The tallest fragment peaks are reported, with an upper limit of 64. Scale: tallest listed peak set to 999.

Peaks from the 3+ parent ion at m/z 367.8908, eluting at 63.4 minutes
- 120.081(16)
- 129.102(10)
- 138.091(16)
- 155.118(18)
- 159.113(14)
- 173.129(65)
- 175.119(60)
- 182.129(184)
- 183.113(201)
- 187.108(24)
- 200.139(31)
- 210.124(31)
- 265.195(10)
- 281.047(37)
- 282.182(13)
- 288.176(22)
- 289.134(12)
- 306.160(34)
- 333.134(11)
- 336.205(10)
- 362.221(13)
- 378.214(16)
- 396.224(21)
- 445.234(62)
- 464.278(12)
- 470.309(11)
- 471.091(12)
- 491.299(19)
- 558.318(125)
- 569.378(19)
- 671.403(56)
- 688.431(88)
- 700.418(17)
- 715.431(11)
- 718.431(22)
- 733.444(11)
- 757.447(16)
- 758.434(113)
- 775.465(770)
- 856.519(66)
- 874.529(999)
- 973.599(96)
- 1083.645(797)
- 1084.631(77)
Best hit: QVVSLIRMR
Estimated probability: 0.99
Modified residues: none
Formula: C47H88N16O12S
Monoisotopic mass: 1100.6488 Da
Backbone bonds with an ion: 7 of 8
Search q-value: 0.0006
Protein's organism: Homo sapiens
Precursor neutral mass: 1100.651 Da
Fragment annotation: 159.113 [internal VS-CO]; 175.119 [y1+]; 187.108 [internal VS]; 200.139 [a2+]; 210.124 [b2-H2O+]; 288.176 [y4++]; 289.134 [y2-NH3+]; 306.160 [y2+]; 336.205 [y5-NH3++]; 396.224 [b4-H2O+]; 445.234 [y3-NH3+]; 464.278 [b8++]; 470.309 [internal SLIR]; 558.318 [y4-NH3+]; 671.403 [y5-NH3+]; 688.431 [y5+]; 757.447 [y6-H2O+]; 758.434 [y6-NH3+]; 775.465 [y6+]; 856.519 [y7-H2O+]; 874.529 [y7+]; 973.599 [y8+]

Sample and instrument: In terms of species, the sample is from Homo sapiens. Experimental condition: material: primary tumor tissue (colon); clinical group: colorectal adenocarcinoma; extract: HLA class I peptides (W6/32 immunoprecipitation). Note that the peptides were measured with no protease digestion. MS used: Orbitrap Ascend.